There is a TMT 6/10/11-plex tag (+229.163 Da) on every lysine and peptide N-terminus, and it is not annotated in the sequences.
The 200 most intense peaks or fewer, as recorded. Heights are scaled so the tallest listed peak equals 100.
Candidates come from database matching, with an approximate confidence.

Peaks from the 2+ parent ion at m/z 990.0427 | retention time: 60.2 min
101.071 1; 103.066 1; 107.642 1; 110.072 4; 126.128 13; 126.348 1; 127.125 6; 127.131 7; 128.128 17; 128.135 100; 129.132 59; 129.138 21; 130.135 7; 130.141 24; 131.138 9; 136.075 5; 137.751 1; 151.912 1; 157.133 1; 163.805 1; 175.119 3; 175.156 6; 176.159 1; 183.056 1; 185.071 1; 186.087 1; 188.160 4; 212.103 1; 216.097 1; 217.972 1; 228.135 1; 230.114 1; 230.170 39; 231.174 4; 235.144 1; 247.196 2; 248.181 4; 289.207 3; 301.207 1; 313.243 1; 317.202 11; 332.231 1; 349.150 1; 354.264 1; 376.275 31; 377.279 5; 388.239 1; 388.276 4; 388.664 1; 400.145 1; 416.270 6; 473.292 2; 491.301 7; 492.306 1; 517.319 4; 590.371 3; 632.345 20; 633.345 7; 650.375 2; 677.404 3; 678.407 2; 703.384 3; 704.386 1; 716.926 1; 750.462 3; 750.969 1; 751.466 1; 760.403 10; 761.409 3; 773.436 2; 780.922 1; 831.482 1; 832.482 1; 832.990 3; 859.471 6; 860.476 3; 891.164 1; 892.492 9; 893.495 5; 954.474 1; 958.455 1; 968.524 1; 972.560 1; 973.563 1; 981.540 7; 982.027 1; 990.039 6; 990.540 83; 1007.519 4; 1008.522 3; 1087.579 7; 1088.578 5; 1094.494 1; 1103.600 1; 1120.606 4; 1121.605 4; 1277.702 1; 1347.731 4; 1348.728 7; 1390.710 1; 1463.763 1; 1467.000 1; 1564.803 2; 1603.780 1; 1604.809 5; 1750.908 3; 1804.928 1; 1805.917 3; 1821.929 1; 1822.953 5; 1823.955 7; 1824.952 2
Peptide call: SVTDAGVIDSQSVN[+0.9840]K
Chance of being right: 0.99
Error: +4.2 ppm | Matched intensity: 71% | Source protein: Uncharacterized protein (PF3D7_1036900, A0A143ZYL5) | Position in protein: 689-703 | Neutral mass: 1978.071 Da | Order not shown by the fragments: S10-Q11
Peaks accounted for: 101.07 [imm. Q], 126.13 [reporter ion], 127.13 [reporter ion], 127.13 [reporter ion], 128.13 [reporter ion], 128.14 [reporter ion], 129.13 [reporter ion], 129.14 [reporter ion], 130.14 [reporter ion], 130.14 [reporter ion], 131.14 [reporter ion], 216.10 [int SQ], 228.14 [int AGV], 230.17 [tag ion], 231.17 [tag ion iso1], 289.21 [a1], 317.20 [b1], 376.28 [y1], 377.28 [y1 iso1], 388.28 [a2], 416.27 [b2], 473.29 [y2-H2O], 491.30 [y2], 492.31 [y2 iso1], 517.32 [b3], 590.37 [y3], 632.35 [b4], 633.35 [b4 iso1], 677.40 [y4], 678.41 [y4 iso1], 703.38 [b5], 704.39 [b5 iso1], 760.40 [b6], 761.41 [b6 iso1], 859.47 [b7], 860.48 [b7 iso1], 892.49 [y6], 893.50 [y6 iso1], 972.56 [b8], 973.56 [b8 iso1], 990.04 [parent^2+], 1007.52 [y7], 1008.52 [y7 iso1], 1087.58 [b9], 1088.58 [b9 iso1], 1120.61 [y8], 1121.61 [y8 iso1], 1347.73 [y11]

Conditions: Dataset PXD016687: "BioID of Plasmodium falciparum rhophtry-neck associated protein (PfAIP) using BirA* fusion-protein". Material from Plasmodium falciparum was analysed. Proteins were digested with trypsin.